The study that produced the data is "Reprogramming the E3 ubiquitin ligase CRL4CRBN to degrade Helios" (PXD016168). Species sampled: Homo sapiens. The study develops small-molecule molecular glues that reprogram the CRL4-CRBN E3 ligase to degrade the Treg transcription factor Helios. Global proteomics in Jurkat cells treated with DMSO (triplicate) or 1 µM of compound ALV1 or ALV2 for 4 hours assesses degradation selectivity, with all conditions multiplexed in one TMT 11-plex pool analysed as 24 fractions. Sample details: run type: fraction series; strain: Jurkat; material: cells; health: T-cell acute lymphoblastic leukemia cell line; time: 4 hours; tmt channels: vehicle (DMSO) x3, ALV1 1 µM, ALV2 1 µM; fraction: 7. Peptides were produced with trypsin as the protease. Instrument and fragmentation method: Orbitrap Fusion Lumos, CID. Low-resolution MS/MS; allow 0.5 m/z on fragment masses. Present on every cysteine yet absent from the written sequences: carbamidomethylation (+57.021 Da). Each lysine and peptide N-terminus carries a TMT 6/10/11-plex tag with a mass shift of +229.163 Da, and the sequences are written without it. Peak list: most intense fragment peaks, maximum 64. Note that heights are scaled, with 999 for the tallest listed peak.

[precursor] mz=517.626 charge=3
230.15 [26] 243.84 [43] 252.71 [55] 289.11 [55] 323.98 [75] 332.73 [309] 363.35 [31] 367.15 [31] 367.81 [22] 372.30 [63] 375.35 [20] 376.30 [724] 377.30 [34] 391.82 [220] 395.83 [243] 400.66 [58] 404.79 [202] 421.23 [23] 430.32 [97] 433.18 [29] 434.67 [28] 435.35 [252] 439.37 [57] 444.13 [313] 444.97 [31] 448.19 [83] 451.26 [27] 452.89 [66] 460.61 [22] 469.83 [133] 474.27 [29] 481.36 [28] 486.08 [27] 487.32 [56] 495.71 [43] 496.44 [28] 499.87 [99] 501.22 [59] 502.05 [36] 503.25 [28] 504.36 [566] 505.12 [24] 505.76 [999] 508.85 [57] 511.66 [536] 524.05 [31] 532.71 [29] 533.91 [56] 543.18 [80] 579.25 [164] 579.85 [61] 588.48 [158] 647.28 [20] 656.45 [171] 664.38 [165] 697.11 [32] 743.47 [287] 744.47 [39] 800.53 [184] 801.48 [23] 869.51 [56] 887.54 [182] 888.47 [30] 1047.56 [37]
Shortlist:
1. VVDLSGSCQK: very strong, 99%
Modifications: only the fixed ones
Molecular formula: C60[13C]8H117N15[15N]2O21S
Calculated mass: 1549.8540 Da
Matched intensity: 66%
Cleavages seen: 6 of 9
Source protein: Homologous recombination OB-fold protein (HROB, Q8N3J3)
Organism: Homo sapiens
Precursor neutral mass: 1549.856 Da
Interpreted peaks:
376.30	y1
504.36	y2
511.66	prec-H2O+++
444.13	b7++
332.73	y3++
743.47	b5
435.35	b7-H2O++
395.83	y5-H2O++
391.82	b6-H2O++
404.79	y5++
800.53	b6
887.54	b7
656.45	b4
664.38	y3
579.25	b9-H2O++
588.48	b9++
448.19	y6++
372.30	b5++
869.51	b7-H2O
487.32	y2-NH3
252.71	y2++
744.47	b5 M+1
1047.56	b8
377.30	y1 M+1
888.47	b7 M+1
801.48	b6 M+1